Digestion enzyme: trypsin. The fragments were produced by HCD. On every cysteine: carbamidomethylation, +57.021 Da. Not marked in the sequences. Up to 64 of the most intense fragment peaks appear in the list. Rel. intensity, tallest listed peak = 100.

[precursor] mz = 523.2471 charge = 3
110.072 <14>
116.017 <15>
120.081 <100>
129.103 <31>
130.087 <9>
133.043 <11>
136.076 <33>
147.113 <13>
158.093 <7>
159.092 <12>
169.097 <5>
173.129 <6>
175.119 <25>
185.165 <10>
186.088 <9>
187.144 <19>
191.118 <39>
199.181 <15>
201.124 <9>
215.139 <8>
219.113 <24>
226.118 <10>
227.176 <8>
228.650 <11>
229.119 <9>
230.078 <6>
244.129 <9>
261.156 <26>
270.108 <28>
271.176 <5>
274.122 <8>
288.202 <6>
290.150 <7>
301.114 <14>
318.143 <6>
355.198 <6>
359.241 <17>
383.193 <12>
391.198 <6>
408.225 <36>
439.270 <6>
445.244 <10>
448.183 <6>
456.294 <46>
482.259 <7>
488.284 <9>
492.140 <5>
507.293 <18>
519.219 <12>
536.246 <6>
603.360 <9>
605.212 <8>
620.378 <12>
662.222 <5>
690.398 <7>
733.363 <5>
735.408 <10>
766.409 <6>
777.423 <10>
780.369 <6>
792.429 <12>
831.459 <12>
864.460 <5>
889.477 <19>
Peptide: AFANDCPGDLVFNK
Est. probability: 99%
Modifications: only the fixed ones
Molecular formula: C69H102N18O22S
Calculated monoisotopic mass: 1566.7137 Da
Precursor error: +3.7 ppm
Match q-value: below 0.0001
Neutral mass: 1566.719 Da
Fragment matches:
immonium F	120.081
y1-H2O	129.103
y1-NH3	130.087
immonium C(cam)	133.043
y1	147.113
AN-CO internal	158.093
AN internal	186.088
a2	191.118
DL-CO internal	201.124
b2	219.113
DL internal	229.119
ND internal	230.078
y2-NH3	244.129
y2	261.156
PGD internal	270.108
b3	290.150
AND internal	301.114
PGDL internal	383.193
y3-NH3	391.198
y3	408.225
y8++	445.244
FAND internal	448.183
PGDLV internal	482.259
y4	507.293
b5	519.219
y5	620.378
b6-NH3	662.222
y6	735.408
y7	792.429
y8	889.477
Likely co-fragmented peptide: LCESDVSSSFPALR, charge 3, m/z 523.25; its peaks: y1 175.119, b2 274.122, y2 288.202, y3 359.241, y4 456.294, y5 603.360, y6 690.398, y7 777.423, y8 864.460